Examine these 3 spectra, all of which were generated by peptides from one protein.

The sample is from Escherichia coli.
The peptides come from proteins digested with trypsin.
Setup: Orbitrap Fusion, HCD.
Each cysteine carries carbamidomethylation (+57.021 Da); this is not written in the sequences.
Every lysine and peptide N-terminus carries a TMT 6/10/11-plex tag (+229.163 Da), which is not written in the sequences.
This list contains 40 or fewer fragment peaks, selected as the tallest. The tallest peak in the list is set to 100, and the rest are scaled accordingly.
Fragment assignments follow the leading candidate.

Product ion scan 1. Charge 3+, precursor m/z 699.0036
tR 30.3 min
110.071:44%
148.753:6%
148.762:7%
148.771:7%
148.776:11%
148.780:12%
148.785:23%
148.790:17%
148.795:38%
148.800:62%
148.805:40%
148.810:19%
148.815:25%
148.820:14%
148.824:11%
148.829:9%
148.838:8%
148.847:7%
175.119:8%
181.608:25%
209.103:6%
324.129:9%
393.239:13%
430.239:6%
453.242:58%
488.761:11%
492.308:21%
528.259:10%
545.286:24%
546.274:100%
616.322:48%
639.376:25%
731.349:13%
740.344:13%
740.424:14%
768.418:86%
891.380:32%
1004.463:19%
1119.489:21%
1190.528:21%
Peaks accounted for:
110.07	immonium H
175.12	y1
209.10	internal-HA
324.13	internal-HAD
393.24	b1
453.24	b5++
488.76	b6++
492.31	b2
528.26	y5-NH3
545.29	y5
546.27	b7++
616.32	y6
639.38	b3
731.35	y7
740.34	b10++
768.42	b4
891.38	y8
1004.46	y9
1119.49	y10
1190.53	y11
Proposed peptides:
  YVFEHADICDAPAMAR (0.99)

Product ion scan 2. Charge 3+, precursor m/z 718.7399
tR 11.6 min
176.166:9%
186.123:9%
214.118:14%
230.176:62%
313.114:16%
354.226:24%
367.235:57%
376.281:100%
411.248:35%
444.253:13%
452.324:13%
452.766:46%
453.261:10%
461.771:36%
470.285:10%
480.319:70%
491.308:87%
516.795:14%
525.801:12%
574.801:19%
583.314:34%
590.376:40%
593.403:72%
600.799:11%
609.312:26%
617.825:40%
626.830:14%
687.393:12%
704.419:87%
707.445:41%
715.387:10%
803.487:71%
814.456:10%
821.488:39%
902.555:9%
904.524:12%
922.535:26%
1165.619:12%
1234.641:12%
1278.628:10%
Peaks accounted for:
186.12	internal-VN-CO
214.12	internal-VN
354.23	b4++
367.24	b1
376.28	y1
411.25	b5++
452.32	a2
452.77	b6-H2O++
453.26	b6-NH3++
461.77	b6++
480.32	b2
491.31	y2
516.80	b7-H2O++
525.80	b7++
574.80	b8-NH3++
583.31	b8++
590.38	y3
593.40	b3
617.83	b9-H2O++
626.83	b9++
687.39	y4-NH3
704.42	y4
707.45	b4
715.39	y11-H2O++
803.49	y5
821.49	b5
902.56	y6
904.52	b6-H2O
922.54	b6
1165.62	b8
1234.64	b9-H2O
Proposed peptides:
  HIINNTQDSVVNVDK (0.99)

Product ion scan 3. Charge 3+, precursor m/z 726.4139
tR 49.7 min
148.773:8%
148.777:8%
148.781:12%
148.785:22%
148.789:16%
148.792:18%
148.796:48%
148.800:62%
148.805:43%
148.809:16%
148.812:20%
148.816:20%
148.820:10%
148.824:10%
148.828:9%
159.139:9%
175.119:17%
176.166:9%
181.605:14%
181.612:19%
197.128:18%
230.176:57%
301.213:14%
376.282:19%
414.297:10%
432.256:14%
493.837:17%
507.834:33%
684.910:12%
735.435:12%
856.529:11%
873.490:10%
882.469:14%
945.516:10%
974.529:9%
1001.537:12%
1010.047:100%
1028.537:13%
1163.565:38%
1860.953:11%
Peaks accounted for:
175.12	y1
301.21	b1
414.30	b2
432.26	y4
507.83	b5++
684.91	b8++
735.44	b9++
873.49	b11++
882.47	y13++
945.52	b13++
1163.57	y10
Proposed peptides:
  ALGWKPQETFESGIR (0.99)

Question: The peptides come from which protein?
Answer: dTDP-glucose 4,6-dehydratase 1 (rfbB, P37759).

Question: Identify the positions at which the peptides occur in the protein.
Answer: HIINNTQDSVVNVDK (19-33), YVFEHADICDAPAMAR (52-67), ALGWKPQETFESGIR (314-328).

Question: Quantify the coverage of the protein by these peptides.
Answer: Of 361 residues, they cover 46 (13%).